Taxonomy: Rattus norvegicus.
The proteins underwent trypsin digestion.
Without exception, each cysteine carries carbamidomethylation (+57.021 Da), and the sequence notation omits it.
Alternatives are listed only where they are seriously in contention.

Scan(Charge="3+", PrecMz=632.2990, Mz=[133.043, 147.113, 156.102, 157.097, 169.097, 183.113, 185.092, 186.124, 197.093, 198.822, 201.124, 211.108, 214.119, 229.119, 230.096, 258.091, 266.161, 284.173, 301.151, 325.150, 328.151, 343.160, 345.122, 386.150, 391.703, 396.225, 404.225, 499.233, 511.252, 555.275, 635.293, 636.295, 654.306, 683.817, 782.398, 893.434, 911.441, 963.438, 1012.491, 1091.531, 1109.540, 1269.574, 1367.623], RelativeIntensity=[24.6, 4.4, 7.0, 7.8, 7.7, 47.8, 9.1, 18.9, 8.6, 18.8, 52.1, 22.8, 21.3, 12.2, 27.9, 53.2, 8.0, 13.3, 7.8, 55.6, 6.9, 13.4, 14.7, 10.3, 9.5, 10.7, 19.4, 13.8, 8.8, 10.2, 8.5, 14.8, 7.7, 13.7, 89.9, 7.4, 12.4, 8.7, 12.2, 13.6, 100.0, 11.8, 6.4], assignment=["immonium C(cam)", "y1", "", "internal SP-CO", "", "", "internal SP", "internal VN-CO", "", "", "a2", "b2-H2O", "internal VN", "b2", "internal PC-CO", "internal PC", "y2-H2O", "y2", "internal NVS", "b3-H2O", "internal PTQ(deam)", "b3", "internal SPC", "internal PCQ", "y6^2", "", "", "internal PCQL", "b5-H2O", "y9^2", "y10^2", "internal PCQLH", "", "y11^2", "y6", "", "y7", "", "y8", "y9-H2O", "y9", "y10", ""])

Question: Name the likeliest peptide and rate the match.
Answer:
* EVNVSPCPTQ(deam)PCQLHK - secure, 99%

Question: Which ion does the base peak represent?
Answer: At m/z 1109.540: y9, corresponding to the last 9 residues (PTQPCQLHK), charge 1+.

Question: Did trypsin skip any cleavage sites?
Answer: None were missed.